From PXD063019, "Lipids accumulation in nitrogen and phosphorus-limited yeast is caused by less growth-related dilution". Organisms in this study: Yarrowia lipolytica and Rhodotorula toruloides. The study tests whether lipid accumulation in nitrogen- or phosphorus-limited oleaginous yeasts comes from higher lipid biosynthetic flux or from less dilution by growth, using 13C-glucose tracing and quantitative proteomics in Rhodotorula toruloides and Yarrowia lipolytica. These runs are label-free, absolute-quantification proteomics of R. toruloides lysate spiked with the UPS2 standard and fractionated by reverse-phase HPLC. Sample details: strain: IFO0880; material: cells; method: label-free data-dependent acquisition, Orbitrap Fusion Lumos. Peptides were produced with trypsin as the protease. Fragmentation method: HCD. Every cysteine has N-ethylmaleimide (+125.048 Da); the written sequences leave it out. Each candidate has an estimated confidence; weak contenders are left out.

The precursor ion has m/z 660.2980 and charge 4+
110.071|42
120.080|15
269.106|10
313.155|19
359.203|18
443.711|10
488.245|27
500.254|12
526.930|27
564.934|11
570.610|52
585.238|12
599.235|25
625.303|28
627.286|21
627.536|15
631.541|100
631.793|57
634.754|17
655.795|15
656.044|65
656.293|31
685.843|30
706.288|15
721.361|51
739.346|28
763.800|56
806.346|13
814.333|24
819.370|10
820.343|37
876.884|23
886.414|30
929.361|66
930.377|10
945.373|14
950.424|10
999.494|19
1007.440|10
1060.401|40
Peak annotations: y21^4+ at 631.541 | b7 at 929.361 | prec-17^4+ at 656.044 | y21^4+ isotope at 631.793 | b13^2+ at 763.800 | y15^3+ at 570.610 | y13^2+ at 721.361 | H immonium at 110.071 | b8 at 1060.401 | b14^2+ at 820.343 | prec-17^4+ isotope at 656.293 | y7 at 886.414 | y12^2+ at 685.843 | y6 at 739.346 | y5 at 625.303 | y14^3+ at 526.930 | y4 at 488.245 | b9^2+ at 599.235 | b6 at 814.333 | b15^2+ at 876.884 | y8 at 999.494 | y5^2+ at 313.155 | y3 at 359.203 | b10^2+ at 634.754 | prec-18^4+ at 655.795 | F immonium at 120.080 | y8^2+ at 500.254 | int MH at 269.106 | y7^2+ at 443.711 | b16^2+ at 950.424 | b17^2+ at 1007.440
Assignment: N(+0.98)YRESYDMHASNGILFNHESPR (confidence 95%)
Formula: C113H164N34O38S | Error: -1.4 ppm | Matched intensity: 89% | Measured neutral mass: 2637.163 Da